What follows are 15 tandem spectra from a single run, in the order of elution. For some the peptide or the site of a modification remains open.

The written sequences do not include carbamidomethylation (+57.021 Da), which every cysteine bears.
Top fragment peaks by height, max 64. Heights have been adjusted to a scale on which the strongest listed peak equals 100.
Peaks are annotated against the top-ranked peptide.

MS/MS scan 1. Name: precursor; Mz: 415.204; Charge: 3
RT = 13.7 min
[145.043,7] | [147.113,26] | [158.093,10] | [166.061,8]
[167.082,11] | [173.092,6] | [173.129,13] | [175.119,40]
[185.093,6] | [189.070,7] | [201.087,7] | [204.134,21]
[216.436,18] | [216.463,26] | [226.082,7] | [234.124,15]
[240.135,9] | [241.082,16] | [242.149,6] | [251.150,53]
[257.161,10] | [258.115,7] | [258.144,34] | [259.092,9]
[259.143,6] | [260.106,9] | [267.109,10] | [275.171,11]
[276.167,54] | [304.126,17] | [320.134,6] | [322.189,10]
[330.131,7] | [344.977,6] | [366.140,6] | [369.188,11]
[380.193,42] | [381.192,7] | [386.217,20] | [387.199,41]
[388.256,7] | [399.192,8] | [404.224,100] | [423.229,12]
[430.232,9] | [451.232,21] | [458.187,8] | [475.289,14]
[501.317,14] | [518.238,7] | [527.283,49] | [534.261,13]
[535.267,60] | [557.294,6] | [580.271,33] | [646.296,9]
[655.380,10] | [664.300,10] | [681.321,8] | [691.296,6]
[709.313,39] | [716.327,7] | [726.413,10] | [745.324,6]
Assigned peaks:
- y1 +K, 147.11
- y2 +G, 204.13
- y4 +PE, 430.23
- y5 +P, 527.28
- y6 +K, 655.38
- y7 +A, 726.41
- b2 +MG, 189.07
- b3 +A, 260.11
Peptide: MGAEEAKPPEGK
Match confidence: 90%
Modifications: none | Monoisotopic mass: 1242.5914 Da | Intensity explained: 13% | Bond coverage: 8 of 11 | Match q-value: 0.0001 | From protein: Chromogranin-A (CHGA, P05059) | Position in protein: 278-289 | Taxon: Bos taurus | Neutral mass: 1242.590 Da

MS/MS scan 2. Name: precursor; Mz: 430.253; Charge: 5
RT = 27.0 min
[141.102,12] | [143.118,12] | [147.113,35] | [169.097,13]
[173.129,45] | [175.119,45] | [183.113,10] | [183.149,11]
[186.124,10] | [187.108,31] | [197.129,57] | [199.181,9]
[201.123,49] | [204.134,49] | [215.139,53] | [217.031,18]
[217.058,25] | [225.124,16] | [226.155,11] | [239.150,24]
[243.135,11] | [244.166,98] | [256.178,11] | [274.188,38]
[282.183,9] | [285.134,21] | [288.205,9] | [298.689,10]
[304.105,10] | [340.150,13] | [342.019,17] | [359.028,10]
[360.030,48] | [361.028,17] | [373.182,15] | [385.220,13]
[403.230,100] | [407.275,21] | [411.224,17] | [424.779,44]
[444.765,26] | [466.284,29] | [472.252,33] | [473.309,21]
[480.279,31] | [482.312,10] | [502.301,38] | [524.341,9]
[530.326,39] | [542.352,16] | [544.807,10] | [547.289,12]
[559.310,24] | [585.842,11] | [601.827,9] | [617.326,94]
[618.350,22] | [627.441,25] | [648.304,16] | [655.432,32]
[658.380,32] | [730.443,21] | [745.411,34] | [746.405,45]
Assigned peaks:
- y1 +R, 175.12
- y4 +PLP, 482.31
- y7 2+ +PLR, 424.78
- y8 2+ +P, 473.31
- y10 2+ +GG, 530.33
- b2 +VR, 256.18
- b9 2+, 444.77
- b10 2+ +A, 480.28
- b11 2+ +E, 544.81
- b13 2+ +GG, 601.83
- b20 3+, 658.38
- y11-H2O 2+, 585.84
- b2-NH3, 239.15
- b16-H2O 2+, 746.41
Peptide: VRPPGRAPGAEGGPPLRPLPR
Match confidence: 90%
Modifications: none | Monoisotopic mass: 2146.2236 Da | Intensity explained: 21% | Bond coverage: 8 of 20 | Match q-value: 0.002 | From protein: Cation-independent mannose-6-phosphate receptor (IGF2R, P08169) | Position in protein: 2433-2453 | Taxon: Bos taurus | Neutral mass: 2146.229 Da

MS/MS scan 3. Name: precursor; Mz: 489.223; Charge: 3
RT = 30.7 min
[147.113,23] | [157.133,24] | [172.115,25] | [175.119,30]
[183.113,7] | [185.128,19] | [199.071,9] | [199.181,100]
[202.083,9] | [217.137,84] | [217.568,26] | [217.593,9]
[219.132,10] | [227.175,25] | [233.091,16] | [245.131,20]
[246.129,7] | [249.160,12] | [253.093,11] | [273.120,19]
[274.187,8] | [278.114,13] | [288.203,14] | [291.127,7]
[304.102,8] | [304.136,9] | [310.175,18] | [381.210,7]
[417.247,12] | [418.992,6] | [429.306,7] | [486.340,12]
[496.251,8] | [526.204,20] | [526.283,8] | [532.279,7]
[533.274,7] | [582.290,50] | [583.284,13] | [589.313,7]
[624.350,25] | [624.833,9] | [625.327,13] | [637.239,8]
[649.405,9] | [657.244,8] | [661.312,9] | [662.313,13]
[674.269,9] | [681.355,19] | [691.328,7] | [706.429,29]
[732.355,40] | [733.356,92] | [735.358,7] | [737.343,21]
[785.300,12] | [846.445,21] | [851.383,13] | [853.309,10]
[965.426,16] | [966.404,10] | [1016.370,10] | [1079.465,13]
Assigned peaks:
- y1 +K, 147.11
- y2 +Y, 310.18
- y3 +A, 381.21
- y5 +SN, 582.29
- y6 +V, 681.36
- b4, 526.20
- b5 +M, 657.24
- b6 +Q, 785.30
Peptide: SWHDMQVSNAYK
Match confidence: 90%
Modifications: none | Monoisotopic mass: 1464.6456 Da | Intensity explained: 14% | Bond coverage: 7 of 11 | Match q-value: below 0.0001 | From protein: Tumor protein D52-like 2 (TPD52L2, Q3SYU8) | Position in protein: 96-107 | Taxon: Bos taurus | Neutral mass: 1464.647 Da

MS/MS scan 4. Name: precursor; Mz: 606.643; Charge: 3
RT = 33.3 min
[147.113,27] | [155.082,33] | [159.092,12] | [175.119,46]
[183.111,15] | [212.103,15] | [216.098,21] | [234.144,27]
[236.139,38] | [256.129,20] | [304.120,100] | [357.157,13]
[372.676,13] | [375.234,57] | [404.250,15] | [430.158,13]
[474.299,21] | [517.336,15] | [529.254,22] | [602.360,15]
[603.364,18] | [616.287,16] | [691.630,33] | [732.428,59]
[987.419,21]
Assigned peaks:
- y1 +K, 147.11
- y2 +S, 234.14
- y4 +AV, 404.25
- y5 +I, 517.34
- y7 +SQ, 732.43
- b4, 529.25
- b5 +S, 616.29
- b6 2+ +Q, 372.68
- b8 +QD, 987.42
- b4-H2O 2+, 256.13
- Imm-W, 159.09
Peptide: GRWESQQDVSQIAVSK
Match confidence: 99%
Modifications: none | Monoisotopic mass: 1816.9068 Da | Intensity explained: 36% | Bond coverage: 9 of 15 | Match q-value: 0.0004 | From protein: Kinesin family member 13B (KIF13B, A0A3Q1NM85) | Position in protein: 1543-1558 | Taxon: Bos taurus | Neutral mass: 1816.907 Da

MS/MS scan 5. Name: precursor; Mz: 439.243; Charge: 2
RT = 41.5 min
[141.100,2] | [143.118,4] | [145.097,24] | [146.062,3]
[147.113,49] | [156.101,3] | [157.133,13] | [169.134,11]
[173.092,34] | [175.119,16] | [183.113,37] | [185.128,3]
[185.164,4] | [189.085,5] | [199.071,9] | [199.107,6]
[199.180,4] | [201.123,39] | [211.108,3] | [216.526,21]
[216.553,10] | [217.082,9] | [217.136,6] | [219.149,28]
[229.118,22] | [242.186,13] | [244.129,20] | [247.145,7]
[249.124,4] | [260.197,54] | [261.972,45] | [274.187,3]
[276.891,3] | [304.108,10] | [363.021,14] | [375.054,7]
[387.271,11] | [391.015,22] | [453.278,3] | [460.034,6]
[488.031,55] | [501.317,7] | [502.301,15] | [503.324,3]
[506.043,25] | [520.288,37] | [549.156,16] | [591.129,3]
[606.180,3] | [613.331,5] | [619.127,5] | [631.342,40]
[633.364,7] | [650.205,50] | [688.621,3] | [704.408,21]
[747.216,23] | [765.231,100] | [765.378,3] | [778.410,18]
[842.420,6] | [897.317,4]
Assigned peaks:
- y1 +R, 175.12
- y2 +V, 274.19
- y3 +I, 387.27
- y4 +D, 502.30
- y5 +E, 631.34
- y6 +F, 778.41
- b2 +VF, 247.15
- y5-H2O, 613.33
- a2, 219.15
Peptide: VFEDIVR
Match confidence: 90%
Modifications: none | Monoisotopic mass: 876.4705 Da | Intensity explained: 14% | Bond coverage: 6 of 6 | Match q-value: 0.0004 | From protein: phosphoinositide 5-phosphatase (OCRL, A0AAA9U0Y4) | Position in protein: 546-552 | Taxon: Bos taurus | Neutral mass: 876.471 Da

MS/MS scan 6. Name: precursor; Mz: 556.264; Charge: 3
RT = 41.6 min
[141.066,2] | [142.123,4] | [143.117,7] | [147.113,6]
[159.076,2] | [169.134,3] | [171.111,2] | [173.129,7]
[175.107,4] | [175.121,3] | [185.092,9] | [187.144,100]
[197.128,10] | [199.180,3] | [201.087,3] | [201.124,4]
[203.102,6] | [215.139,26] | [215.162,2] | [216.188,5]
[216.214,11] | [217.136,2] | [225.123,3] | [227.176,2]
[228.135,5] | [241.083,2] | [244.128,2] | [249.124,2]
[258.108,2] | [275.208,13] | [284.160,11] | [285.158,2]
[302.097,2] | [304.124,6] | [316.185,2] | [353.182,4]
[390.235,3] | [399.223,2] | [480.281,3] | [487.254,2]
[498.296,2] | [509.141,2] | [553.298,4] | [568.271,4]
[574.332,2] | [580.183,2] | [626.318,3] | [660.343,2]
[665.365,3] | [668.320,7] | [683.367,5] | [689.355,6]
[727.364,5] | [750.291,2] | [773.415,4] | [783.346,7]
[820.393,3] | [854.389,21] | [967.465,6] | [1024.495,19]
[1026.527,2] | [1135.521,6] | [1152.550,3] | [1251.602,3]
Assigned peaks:
- y1 +R, 175.12
- y5, 574.33
- y6 +D, 689.36
- y7 +M, 820.39
- y8 +F, 967.47
- b2-H2O, 225.12
- b3-H2O, 353.18
- a2, 215.14
Peptide: EIQEAEFMDEAAKR
Match confidence: 90%
Modifications: none | Monoisotopic mass: 1665.7668 Da | Intensity explained: 13% | Bond coverage: 5 of 13 | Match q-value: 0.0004 | From protein: Protein 4.1 (EPB41L2, A0A3Q1LWK1) | Position in protein: 167-180 | Taxon: Bos taurus | Neutral mass: 1665.770 Da

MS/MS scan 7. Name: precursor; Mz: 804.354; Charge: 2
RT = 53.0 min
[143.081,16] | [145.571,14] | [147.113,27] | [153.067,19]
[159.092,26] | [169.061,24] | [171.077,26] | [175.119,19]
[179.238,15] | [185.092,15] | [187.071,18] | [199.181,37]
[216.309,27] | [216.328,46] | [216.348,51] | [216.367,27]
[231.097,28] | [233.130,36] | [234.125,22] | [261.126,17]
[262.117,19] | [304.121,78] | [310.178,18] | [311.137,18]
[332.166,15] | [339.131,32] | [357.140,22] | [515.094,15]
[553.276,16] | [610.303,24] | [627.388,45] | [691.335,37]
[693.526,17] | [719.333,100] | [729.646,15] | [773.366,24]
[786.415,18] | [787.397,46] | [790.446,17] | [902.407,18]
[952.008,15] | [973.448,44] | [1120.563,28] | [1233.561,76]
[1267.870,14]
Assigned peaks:
- y1 +K, 147.11
- y2 +Y, 310.18
- y4 +GW, 553.28
- y5 +G, 610.30
- y6 +Y, 773.37
- y7 +E, 902.41
- y8 +A, 973.45
- y10 +PY, 1233.56
- b2 +EG, 187.07
- b2-H2O, 169.06
- b4-H2O, 357.14
- Imm-W, 159.09
Peptide: EGSTPYAEYGGWYK
Match confidence: 99%
Modifications: none | Monoisotopic mass: 1606.6940 Da | Intensity explained: 26% | Bond coverage: 9 of 13 | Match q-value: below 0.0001 | From protein: Kinesin light chain 4 (KLC4, Q2HJJ0) | Position in protein: 438-451 | Taxon: Bos taurus | Neutral mass: 1606.693 Da

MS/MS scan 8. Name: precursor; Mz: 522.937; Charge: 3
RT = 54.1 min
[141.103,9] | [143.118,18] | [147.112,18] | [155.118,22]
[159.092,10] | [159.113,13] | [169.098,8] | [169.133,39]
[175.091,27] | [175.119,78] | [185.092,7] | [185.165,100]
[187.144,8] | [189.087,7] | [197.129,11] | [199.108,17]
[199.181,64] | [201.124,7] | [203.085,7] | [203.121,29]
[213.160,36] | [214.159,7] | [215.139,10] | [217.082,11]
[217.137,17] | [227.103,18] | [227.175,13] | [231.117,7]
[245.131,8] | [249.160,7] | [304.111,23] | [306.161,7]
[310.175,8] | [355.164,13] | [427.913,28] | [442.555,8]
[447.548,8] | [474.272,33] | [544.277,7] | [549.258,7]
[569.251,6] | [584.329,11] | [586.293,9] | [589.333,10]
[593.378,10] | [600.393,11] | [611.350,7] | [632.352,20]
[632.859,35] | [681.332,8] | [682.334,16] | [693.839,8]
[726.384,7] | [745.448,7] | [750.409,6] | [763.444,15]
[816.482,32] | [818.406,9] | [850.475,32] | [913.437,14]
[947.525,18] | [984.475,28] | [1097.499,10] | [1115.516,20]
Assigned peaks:
- y1 +K, 147.11
- y2 +Y, 310.18
- y4 +SF, 544.28
- y5 +H, 681.33
- y11 3+, 447.55
- b2 +LI, 227.18
- y9-NH3, 1097.50
- y9-NH3 2+, 549.26
- a2, 199.18
Peptide: LIPEQSFAHSFYK
Match confidence: 90%
Modifications: none | Monoisotopic mass: 1565.7878 Da | Intensity explained: 13% | Bond coverage: 5 of 12 | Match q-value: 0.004 | From protein: Neurobeachin (NBEA, A0A3Q1MIS5) | Position in protein: 1629-1641 | Taxon: Bos taurus | Neutral mass: 1565.789 Da

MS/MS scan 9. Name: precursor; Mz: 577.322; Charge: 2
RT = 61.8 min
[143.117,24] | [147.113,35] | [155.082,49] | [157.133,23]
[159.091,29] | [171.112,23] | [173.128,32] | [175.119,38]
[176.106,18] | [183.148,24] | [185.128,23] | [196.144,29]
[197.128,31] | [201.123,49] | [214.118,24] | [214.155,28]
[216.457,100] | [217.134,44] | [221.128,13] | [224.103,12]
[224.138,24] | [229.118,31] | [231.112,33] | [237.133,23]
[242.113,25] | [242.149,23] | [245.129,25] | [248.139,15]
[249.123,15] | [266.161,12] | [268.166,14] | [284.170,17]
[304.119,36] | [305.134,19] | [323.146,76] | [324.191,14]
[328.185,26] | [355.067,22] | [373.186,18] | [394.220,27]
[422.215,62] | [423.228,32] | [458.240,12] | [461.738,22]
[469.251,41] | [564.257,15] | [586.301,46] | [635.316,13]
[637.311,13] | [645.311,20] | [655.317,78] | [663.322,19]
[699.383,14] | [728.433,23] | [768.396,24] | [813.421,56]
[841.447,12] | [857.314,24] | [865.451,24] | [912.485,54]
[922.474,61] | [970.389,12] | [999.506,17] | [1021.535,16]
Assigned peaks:
- y1 +R, 175.12
- y3 +FT, 423.23
- y4 +Y, 586.30
- y5 +I, 699.38
- y6 +N, 813.42
- y7 +V, 912.49
- b2 +QL, 242.15
- b2-H2O, 224.14
- b3-NH3, 324.19
- a2, 214.16
Peptide: QLVNIYFTR
Match confidence: 99%
Modifications: none | Monoisotopic mass: 1152.6291 Da | Intensity explained: 18% | Bond coverage: 6 of 8 | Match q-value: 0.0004 | From protein: E3 ubiquitin-protein ligase HACE1 (HACE1, F1N6G5) | Position in protein: 656-664 | Taxon: Bos taurus | Neutral mass: 1152.629 Da

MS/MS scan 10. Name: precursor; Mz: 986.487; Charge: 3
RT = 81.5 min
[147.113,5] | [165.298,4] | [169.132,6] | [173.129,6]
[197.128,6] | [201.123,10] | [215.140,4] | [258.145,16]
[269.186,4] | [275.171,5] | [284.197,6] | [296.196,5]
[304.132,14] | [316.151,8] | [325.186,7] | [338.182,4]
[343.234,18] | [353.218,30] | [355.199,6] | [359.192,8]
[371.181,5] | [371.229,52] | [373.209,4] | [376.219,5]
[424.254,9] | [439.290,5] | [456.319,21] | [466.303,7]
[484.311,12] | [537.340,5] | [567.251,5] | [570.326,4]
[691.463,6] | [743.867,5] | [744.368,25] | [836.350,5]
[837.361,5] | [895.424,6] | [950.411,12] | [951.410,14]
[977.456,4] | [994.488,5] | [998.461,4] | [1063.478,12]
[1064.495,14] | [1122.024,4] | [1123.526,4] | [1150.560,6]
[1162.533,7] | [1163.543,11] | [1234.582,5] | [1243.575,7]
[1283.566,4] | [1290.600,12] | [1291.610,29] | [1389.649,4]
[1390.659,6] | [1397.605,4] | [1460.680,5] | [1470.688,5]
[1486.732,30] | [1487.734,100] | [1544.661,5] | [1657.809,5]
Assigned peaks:
- y1 +K, 147.11
- y13, 1389.65
- y14 +A, 1460.68
- y21 2+, 1122.02
- y22 2+ +G, 1150.56
- y23 2+ +W, 1243.58
- b2 +IT, 215.14
- b4 +SA, 373.21
- y2-NH3, 201.12
- y20-H2O 2+, 1064.50
- y23-H2O 2+, 1234.58
- b2-H2O, 197.13
- b4-H2O, 355.20
- b20-H2O 2+, 994.49
- y13 13C, 1390.66
Peptide: ITSAVWGPLGECIIAGHEGGELNQYSAK
Match confidence: 90%
Modifications: only the fixed ones | Monoisotopic mass: 2956.4389 Da | Intensity explained: 14% | Bond coverage: 8 of 27 | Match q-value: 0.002 | From protein: Eukaryotic translation initiation factor 3 subunit I (EIF3I, Q5E966) | Position in protein: 149-176 | Taxon: Bos taurus | Neutral mass: 2956.439 Da
Another precursor seems to contribute: ISLGLPVGAVINCADNTGAK (2+), giving y3 275.17, b4 371.23, y4 376.22, b5 484.31, y15 1486.73

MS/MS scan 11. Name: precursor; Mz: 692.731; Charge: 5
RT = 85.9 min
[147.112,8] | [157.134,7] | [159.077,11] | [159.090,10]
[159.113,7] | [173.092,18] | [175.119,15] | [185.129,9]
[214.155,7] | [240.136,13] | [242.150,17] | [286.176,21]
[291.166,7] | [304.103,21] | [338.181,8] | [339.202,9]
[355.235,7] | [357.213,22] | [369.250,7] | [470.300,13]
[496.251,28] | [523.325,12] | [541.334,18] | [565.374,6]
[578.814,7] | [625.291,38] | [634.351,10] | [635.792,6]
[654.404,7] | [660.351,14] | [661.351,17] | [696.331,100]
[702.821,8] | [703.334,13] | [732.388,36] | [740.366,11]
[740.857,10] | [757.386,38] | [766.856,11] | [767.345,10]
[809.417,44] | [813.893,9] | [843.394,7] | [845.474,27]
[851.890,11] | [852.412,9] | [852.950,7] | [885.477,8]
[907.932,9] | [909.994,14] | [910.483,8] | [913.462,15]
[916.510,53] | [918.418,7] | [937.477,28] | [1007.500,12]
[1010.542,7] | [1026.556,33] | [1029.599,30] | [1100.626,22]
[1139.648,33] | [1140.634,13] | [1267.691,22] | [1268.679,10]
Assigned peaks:
- y1 +R, 175.12
- y6, 757.39
- y7 +K, 885.48
- y10 2+ +TGL, 578.81
- y11 2+ +Y, 660.35
- y12 2+ +C, 740.37
- y13 2+ +F, 813.89
- y15 2+ +GM, 907.93
- b12 2+, 702.82
- b13 2+ +Q, 766.86
- b15 2+ +IG, 851.89
- b15-NH3 2+, 843.39
- a2, 159.08
- Imm-W, 159.09
Peptide: EGSSHNWQHIIDQIGMFCYTGLKPEQVER
Match confidence: 90%
Modifications: only the fixed ones | Monoisotopic mass: 3458.6136 Da | Intensity explained: 16% | Bond coverage: 11 of 28 | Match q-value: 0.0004 | From protein: Aspartate aminotransferase, mitochondrial (GOT2, P12344) | Position in protein: 365-393 | Taxon: Bos taurus | Neutral mass: 3458.619 Da
Another precursor seems to contribute: TALALAIAQELGSK (2+), giving y1 147.11, b2 173.09, b3 286.18, y3 291.17, b4 357.21, b5 470.30, b6 541.33, y6 661.35, y7 732.39, y8 845.47, y9 916.51, y10 1029.60, y11 1100.63

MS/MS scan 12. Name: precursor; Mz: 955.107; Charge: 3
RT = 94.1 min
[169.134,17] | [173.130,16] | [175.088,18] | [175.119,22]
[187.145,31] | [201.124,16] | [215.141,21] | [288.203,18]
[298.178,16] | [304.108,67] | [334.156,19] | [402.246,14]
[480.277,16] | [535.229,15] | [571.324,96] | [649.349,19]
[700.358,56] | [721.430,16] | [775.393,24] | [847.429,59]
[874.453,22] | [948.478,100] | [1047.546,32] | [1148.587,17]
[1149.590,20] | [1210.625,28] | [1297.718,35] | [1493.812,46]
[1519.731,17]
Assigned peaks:
- y1 +R, 175.12
- y2 +I, 288.20
- y5 +GPE, 571.32
- y6 +E, 700.36
- y7 +F, 847.43
- y8 +T, 948.48
- y9 +V, 1047.55
- y10 +T, 1148.59
- b2 +TL, 215.14
- b3-H2O, 298.18
- a2, 187.15
- internal TV-CO, 173.13
- internal TV, 201.12
- y10 13C, 1149.59
Peptide: TLTYFNYDYSGDFQTVTFEGPEIR
Match confidence: 90%
Modifications: none | Monoisotopic mass: 2862.3025 Da | Intensity explained: 58% | Bond coverage: 9 of 23 | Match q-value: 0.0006 | From protein: Collagen alpha-1(XIV) chain (COL14A1, E1BA17) | Position in protein: 1336-1359 | Taxon: Bos taurus | Neutral mass: 2862.299 Da

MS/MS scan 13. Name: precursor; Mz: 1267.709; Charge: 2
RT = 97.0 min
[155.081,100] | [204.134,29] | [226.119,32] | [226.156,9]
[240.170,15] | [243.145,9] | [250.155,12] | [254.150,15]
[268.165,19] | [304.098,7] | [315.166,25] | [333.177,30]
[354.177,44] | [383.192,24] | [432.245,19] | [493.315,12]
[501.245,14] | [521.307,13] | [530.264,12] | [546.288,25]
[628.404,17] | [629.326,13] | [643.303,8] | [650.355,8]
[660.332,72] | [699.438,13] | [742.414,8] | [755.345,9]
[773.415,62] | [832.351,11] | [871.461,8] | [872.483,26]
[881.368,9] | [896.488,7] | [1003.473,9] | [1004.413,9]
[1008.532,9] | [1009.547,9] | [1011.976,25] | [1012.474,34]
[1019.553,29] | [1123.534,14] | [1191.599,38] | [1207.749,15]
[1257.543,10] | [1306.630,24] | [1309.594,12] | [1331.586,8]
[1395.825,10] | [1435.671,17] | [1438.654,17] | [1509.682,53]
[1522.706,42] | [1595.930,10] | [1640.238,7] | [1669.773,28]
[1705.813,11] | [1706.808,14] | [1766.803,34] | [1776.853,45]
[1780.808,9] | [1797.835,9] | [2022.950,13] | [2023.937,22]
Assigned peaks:
- y6, 628.40
- y7 +A, 699.44
- y12, 1207.75
- y14 +ST, 1395.83
- y16 +SL, 1595.93
Peptide: DLENLTGPVSLSTPAQLVAPSVVVK
Match confidence: 60%
Neutral mass: 2533.403 Da
Another precursor seems to contribute: GPLPGVEFVLEHDGEEAPQQFSEDGDFVINNVEGK (3+), giving b2 155.08, y2 204.13, b3 268.17, y3 333.18, y4 432.25, b6 521.31, y5 546.29, b7 650.36, y6 660.33, y7 773.42, y8 872.48, b9 896.49, y9 1019.55, y11 1191.60, y12 1306.63, y13 1435.67, y14 1522.71, y15 1669.77, b16 1705.81, b17 1776.85, y16 1797.84, y18 2022.95

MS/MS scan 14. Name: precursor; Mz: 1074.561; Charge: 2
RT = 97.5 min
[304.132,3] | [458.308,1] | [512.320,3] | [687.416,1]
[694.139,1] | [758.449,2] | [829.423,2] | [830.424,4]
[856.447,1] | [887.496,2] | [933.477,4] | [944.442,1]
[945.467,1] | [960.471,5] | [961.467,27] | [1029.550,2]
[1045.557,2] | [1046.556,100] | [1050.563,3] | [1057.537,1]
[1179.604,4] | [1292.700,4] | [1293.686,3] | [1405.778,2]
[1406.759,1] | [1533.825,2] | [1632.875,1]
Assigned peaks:
- y4, 458.31
- y7 +SAA, 687.42
- y8 +A, 758.45
- y9 +E, 887.50
- y10 +Y, 1050.56
- y11 +E, 1179.60
- y12 +L, 1292.70
- y13 +L, 1405.78
- y14 +Q, 1533.83
- y15 +V, 1632.88
- b8, 856.45
- y5-NH3, 512.32
Peptide: LEGSEVQLLEYEASAAGLIR
Match confidence: 90%
Modifications: none | Monoisotopic mass: 2147.1110 Da | Intensity explained: 14% | Bond coverage: 10 of 19 | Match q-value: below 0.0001 | From protein: Dipeptidyl peptidase 3 (DPP3, A0AAA9T7D8) | Position in protein: 699-718 | Taxon: Bos taurus | Neutral mass: 2147.107 Da

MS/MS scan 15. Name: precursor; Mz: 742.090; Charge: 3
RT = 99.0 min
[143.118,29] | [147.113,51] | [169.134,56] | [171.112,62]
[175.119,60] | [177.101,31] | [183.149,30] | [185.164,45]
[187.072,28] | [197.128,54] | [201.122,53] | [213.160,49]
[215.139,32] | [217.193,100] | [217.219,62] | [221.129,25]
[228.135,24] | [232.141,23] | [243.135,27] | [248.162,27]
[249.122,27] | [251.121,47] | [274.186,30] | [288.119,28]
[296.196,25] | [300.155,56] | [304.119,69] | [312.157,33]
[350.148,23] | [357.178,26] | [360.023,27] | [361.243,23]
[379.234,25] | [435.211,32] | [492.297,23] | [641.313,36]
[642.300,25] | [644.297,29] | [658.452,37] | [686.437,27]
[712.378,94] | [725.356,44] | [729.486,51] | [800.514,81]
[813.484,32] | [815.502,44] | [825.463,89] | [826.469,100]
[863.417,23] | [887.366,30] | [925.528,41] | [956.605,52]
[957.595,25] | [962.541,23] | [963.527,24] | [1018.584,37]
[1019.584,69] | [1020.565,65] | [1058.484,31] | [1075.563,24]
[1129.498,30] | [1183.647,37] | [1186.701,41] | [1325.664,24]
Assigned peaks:
- y1 +K, 147.11
- y2 +T, 248.16
- y3 +L, 361.24
- y6 +ALL, 658.45
- y7 +A, 729.49
- y8 +A, 800.51
- y10 +GV, 956.61
- y12 +TE, 1186.70
- b7, 644.30
- b14, 1325.66
- y19-NH3 2+, 925.53
- b8-H2O, 725.36
- internal GVA, 228.14
- internal TEG, 288.12
- internal VPV, 296.20
- internal EGVA, 357.18
Peptide: AASQGTQVPVVTEGVAAALLLTK
Match confidence: 90%
Modifications: none | Monoisotopic mass: 2223.2474 Da | Intensity explained: 23% | Bond coverage: 10 of 22 | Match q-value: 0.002 | From protein: Stalled ribosome sensor GCN1 (GCN1, A0A3Q1N191) | Position in protein: 490-512 | Taxon: Bos taurus | Neutral mass: 2223.248 Da

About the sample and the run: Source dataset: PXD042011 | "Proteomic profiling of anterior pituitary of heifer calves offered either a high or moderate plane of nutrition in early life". Species sampled: Bos taurus. The study asks how an enhanced plane of nutrition in early life affects the anterior pituitary proteome of heifer calves. Calves were fed a high or moderate plane of nutrition from 3 to 21 weeks of age. Anterior pituitary tissue was then harvested for label-free proteomics. Sample details: material: anterior pituitary; treatment: high plane of nutrition; time: 21 weeks of age. Proteolytic enzyme: trypsin. Acquired on Q Exactive HF with HCD.